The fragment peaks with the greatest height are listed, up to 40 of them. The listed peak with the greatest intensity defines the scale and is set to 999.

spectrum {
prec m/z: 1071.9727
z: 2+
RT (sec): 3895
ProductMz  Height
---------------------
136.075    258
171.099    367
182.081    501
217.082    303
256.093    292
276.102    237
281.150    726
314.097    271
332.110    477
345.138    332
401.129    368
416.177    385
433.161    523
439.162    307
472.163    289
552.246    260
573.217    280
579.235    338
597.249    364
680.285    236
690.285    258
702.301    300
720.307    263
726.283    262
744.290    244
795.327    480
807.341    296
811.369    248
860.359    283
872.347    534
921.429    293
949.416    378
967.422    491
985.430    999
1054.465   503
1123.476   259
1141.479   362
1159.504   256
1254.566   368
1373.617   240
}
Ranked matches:
  SSSTAYM[+15.9949]QLSSLTSEDSAVY [90%]
Precursor mass error: -0.1 ppm | Explained intensity: 66% | Precursor neutral mass: 2141.931 Da | Termini: one end was not made by the enzyme
Peaks accounted for: 136.075 (immonium Y); 182.081 (y1); 217.082 (internal SE); 276.102 (internal M[+15.9949]Q); 281.150 (y2); 314.097 (internal SED-H2O); 332.110 (internal SED); 345.138 (b4-H2O); 416.177 (b5-H2O); 439.162 (internal YM[+15.9949]Q); 552.246 (internal YM[+15.9949]QL); 579.235 (b6-H2O); 597.249 (b6); 680.285 (b7-CH4SO); 726.283 (b7-H2O); 744.290 (b7); 872.347 (b8); 921.429 (b9-CH4SO); 967.422 (b9-H2O); 985.430 (b9); 1054.465 (b10-H2O); 1141.479 (b11-H2O); 1159.504 (b11); 1254.566 (b12-H2O); 1373.617 (b13)

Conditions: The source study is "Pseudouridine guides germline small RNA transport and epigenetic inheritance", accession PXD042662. Organism: Arabidopsis thaliana. Sample conditions: extract: anti-GFP immunoprecipitation. Enzyme used for proteolysis: trypsin. The spectra were recorded on Orbitrap Exploris 480.